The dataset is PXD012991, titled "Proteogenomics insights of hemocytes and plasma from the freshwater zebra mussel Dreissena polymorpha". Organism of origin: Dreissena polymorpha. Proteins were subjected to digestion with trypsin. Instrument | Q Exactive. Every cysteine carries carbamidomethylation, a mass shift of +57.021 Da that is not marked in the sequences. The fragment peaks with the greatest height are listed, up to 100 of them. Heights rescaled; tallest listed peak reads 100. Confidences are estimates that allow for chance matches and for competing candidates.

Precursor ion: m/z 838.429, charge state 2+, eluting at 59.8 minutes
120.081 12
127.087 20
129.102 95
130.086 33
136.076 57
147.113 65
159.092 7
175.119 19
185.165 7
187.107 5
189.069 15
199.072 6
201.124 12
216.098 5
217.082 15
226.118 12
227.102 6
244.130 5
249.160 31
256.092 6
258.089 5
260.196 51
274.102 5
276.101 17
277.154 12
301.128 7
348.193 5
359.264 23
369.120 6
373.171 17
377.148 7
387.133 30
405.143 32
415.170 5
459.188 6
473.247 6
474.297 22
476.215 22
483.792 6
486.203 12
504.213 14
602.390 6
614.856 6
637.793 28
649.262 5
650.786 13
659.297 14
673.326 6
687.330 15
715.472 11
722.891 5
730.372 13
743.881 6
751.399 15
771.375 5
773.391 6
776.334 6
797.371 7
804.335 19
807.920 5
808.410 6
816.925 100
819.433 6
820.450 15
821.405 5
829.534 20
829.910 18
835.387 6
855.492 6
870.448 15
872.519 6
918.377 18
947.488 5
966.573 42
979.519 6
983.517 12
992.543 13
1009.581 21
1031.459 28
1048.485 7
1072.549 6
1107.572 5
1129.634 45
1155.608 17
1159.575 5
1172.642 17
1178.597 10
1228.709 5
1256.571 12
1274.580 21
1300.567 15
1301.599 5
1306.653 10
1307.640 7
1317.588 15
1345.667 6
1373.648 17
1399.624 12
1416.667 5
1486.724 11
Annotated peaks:
y1-H2O 129.102
y1-NH3 130.086
imm. Y 136.076
y1 147.113
b2 189.069
int(SE-H2O) 199.072
int(SE) 217.082
int(GSE-H2O) 256.092
b3-H2O 258.089
y2 260.196
int(GSE) 274.102
b3 276.101
int(YH) 301.128
y3 359.264
int(GSEV) 373.171
a4 377.148
b4-H2O 387.133
b4 405.143
int(YHN) 415.170
y4 474.297
a5 476.215
b5-H2O 486.203
b5 504.213
b6-H2O 649.262
b11-NH3++ 650.786
b11++ 659.297
a7 776.334
b7 804.335
precursor-NH3++ 829.910
y7-NH3 855.492
y7 872.519
b8 918.377
y8-NH3 992.543
y8 1009.581
b9 1031.459
y9-NH3 1155.608
y9 1172.642
b11-NH3 1300.567
b11 1317.588
b12-NH3 1399.624
b12 1416.667
Best hit: MGSEVYHNLK[+43.0058]DVIK 90%
Modified residues: carbamylation on K10 | Calculated mass: 1674.8399 Da | Explained intensity: 53% | Neutral mass: 1674.843 Da | Residues whose order the peaks leave open: M1-G2